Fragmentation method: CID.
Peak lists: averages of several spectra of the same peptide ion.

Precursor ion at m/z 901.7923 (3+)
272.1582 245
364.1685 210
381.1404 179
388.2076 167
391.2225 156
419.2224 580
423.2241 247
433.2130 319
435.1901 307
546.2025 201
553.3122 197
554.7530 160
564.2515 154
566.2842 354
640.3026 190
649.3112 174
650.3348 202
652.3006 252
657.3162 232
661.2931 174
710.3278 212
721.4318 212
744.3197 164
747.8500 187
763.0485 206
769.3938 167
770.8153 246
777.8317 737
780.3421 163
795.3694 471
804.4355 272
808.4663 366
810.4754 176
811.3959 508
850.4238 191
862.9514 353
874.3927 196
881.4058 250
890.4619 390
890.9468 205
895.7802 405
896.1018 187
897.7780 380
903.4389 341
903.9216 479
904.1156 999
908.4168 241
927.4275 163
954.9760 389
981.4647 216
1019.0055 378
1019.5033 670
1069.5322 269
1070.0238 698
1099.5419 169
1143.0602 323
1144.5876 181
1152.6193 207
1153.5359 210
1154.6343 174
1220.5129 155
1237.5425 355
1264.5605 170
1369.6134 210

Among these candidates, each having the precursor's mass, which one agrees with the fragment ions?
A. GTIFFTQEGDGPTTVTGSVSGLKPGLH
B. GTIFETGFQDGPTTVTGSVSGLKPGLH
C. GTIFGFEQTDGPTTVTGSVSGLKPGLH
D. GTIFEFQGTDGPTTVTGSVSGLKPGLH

A, GTIFFTQEGDGPTTVTGSVSGLKPGLH. Matching b and y ions: 15 for A, 11 for B, 10 for C and 10 for D.

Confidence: confident, 99%
Matched peaks:
  1019.5033 y21++ isotope
  419.2224 b4
  811.3959 y24+++
  895.7802 prec-H2O+++
  890.4619 y19++
  954.9760 y20++
  1019.0055 y21++
  808.4663 y8
  566.2842 b5
  1143.0602 y23++
  804.4355 y17++
  1069.5322 y22++
  423.2241 y4
  272.1582 b3
  981.4647 b9
  721.4318 y7
  1153.5359 b11
  1152.6193 y12
  896.1018 prec-NH3+++
  649.3112 b6-H2O